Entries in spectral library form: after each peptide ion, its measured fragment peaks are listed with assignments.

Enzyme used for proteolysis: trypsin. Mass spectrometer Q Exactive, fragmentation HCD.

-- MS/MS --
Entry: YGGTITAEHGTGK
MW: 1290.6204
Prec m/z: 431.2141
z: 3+
m/z          intensidade  atribuição
932.461      27
913.476      33           y9
800.389      217          y8
782.378      39           y8-H2O
761.431      24
705.359      22
704.342      58
699.340      100          y7
654.281      22
648.350      95
647.352      52
628.307      31           y6
610.298      25           y6-H2O
597.268      33
539.786      52
499.261      93           y5
496.214      29
481.252      25           y5-H2O
470.462      20
439.194      29           TAEH internal
411.201      24
400.702      23           y8++
362.203      79           y4
361.027      37
352.677      35
344.976      25
344.194      32           y4-H2O
320.134      21
311.173      28
301.188      22
283.176      128
267.109      23           EH internal
258.144      38
254.159      44
249.099      34           EH-H2O internal
248.161      35
221.093      51           b2
216.098      92           GGT internal
215.140      46           TI internal
213.160      26
208.953      35
204.135      52           y2
198.087      64           GGT-H2O internal
197.129      27           TI-H2O internal
195.089      27           HG internal
193.098      63           a2
187.144      105          TI-CO internal
186.125      29           y2-H2O
185.165      189
175.119      29
170.092      59
169.134      47
159.077      19           GT internal
148.076      73
147.113      112          y1
147.044      81
145.097      21
143.118      24
142.123      22
141.066      20           GT-H2O internal
136.076      1000         immonium Y
130.086      94           y1-NH3
129.102      245          y1-H2O
120.081      49
ID confidence: very high, 99%

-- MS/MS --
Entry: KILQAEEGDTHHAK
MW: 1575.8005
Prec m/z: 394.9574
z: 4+
m/z          intensidade  atribuição
765.363      70           y7
685.366      62
652.338      78
631.259      61
604.345      177
588.191      73
559.344      119
554.367      69           b5
553.152      63
546.299      420
543.324      204
505.247      156
491.259      178
438.701      98           y8-H2O++
430.278      73
413.122      112
388.132      67
378.175      76
372.295      122
372.140      108
370.615      86
363.135      77
360.167      113
355.270      113          b3
355.209      198          y3
344.133      187
335.624      85
335.128      143
328.677      74
328.614      173
320.103      73
319.608      134
297.160      81           y5++
285.091      169
282.181      69
276.101      90
249.573      84
249.099      63
242.149      111
241.082      64
224.176      67           b2-H2O
221.103      114
218.150      220          y2
209.103      129
201.123      77           y2-NH3
197.166      193
193.097      136
175.119      468
173.128      110
173.092      81
159.113      71
158.093      219
156.089      99
155.118      85
155.081      81
147.113      398          y1
143.118      80
136.075      110
131.118      122
130.087      351          y1-NH3
129.103      1000         y1-H2O
129.066      60
128.095      168
120.081      92
ID confidence: very high, 99%